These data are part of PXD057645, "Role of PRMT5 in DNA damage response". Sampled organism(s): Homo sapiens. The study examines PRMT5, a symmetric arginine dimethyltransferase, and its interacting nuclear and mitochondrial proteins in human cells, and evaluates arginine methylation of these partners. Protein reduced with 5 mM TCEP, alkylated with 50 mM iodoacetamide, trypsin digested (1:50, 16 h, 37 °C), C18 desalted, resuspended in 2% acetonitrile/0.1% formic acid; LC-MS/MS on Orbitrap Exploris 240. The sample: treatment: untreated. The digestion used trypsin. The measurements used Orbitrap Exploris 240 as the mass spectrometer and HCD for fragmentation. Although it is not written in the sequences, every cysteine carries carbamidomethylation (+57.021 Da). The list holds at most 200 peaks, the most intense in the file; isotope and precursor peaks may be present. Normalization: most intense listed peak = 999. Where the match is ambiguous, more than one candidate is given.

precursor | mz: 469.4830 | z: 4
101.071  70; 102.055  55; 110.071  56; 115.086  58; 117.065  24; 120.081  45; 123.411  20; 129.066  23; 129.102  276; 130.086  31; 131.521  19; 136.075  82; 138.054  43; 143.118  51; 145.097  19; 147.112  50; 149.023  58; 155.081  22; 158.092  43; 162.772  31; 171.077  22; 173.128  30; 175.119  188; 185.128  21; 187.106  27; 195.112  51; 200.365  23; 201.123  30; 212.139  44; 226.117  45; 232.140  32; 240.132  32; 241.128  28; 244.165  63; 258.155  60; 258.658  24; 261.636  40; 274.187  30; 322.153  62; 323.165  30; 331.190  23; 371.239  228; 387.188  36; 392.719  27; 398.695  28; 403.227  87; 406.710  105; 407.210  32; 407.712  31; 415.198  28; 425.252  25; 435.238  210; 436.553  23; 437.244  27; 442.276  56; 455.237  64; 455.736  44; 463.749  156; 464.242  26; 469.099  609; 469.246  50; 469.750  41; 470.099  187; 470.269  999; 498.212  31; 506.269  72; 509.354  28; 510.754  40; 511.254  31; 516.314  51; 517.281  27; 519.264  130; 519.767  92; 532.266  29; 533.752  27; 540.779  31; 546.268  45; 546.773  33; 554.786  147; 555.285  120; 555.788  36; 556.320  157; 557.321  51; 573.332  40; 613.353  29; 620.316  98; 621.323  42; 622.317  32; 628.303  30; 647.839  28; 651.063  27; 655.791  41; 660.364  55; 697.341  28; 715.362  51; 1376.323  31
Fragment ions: 175.119 = y_1 +R; 322.153 = y_2 +M(+15.99); 435.238 = y_3 +L; 506.269 = y_4 +A; 620.316 = y_5 +N; 387.188 = b_3 +KEE; 715.362 = b_6 +KAE; 406.710 = b_7^2 +P; 455.237 = b_8^2 +P; 519.264 = b_9^2 +Q; 554.786 = b_10^2 +A; 628.303 = b_11^2 +M(+15.99); 158.092 = y_1-17; 258.155 = y_2-64; 371.239 = y_3-64; 442.276 = y_4-64; 556.320 = y_5-64; 240.132 = b_2-18; 697.341 = b_6-18; 510.754 = b_9-17^2; 546.268 = b_10-17^2; 101.071 = imm(Q); 102.055 = imm(E); 407.210 = b_7^2 iso1; 407.712 = b_7^2 iso2; 455.736 = b_8^2 iso1; 511.254 = b_9-17^2 iso1; 519.767 = b_9^2 iso1; 546.773 = b_10-17^2 iso1; 555.285 = b_10^2 iso1; 555.788 = b_10^2 iso2; 557.321 = y_5-64 iso1; 621.323 = y_5 iso1
Proposed peptide: KEEKAEPPQAM(+15.99)NALM(+15.99)R (0.99)
Monoisotopic mass: 1873.9026 Da
Share of listed intensity explained: 37%
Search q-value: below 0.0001
Species: Homo sapiens
Stretches of unproven order: K1-E3, K4-E6